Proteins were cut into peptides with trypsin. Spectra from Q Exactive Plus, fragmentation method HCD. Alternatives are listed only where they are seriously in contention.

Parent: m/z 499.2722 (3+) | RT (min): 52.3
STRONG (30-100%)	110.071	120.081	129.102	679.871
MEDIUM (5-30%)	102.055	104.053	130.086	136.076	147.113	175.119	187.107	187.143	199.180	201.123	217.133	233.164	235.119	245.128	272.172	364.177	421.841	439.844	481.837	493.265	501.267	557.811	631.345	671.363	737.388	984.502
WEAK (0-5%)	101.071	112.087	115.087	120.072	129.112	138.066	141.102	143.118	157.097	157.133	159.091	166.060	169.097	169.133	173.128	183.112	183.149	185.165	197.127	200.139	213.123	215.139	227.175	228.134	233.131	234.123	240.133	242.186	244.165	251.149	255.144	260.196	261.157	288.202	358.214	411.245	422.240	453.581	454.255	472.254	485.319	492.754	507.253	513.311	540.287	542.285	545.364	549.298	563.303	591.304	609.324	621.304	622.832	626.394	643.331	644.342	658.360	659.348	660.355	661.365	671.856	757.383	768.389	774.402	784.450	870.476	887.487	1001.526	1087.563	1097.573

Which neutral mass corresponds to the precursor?
By the relation M = (m/z − 1.00728) × 3, M is 1494.795 Da.

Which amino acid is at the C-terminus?
Arginine, symbol R.

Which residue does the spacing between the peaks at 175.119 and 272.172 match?
The distance between the peaks is 97.053, which fits the residue mass of proline (P), 97.053.

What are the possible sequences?
HPFLNLNTMRPR
Probability correct: 99%

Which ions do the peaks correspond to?
175.119 (y1); 272.172 (y2); 660.355 (y5); 774.402 (y6); 887.487 (y7); 1001.526 (y8); 501.267 (y8^2); 557.811 (y9^2); 631.345 (y10^2); 679.871 (y11^2); 453.581 (y11^3); 235.119 (b2); 255.144 (y2-NH3); 411.245 (y3-NH3); 542.285 (y4-NH3); 643.331 (y5-NH3); 757.383 (y6-NH3); 984.502 (y8-NH3); 492.754 (y8-NH3^2); 1097.573 (y9-NH3); 549.298 (y9-NH3^2); 622.832 (y10-NH3^2); 671.363 (y11-NH3^2); 364.177 (b3-H2O); 591.304 (b5-H2O); 493.265 (p-H2O^3); 200.139 (int(LN-CO)); 217.133 (int(PF-CO)); 228.134 (int(LN)); 233.164 (int(FL-CO)); 245.128 (int(PF)); 261.157 (int(FL)); 358.214 (int(PFL)); 472.254 (int(PFLN)); 104.053 (immonium M); 110.071 (immonium H); 112.087 (immonium R-NH3); 120.081 (immonium F); 129.112 (immonium R)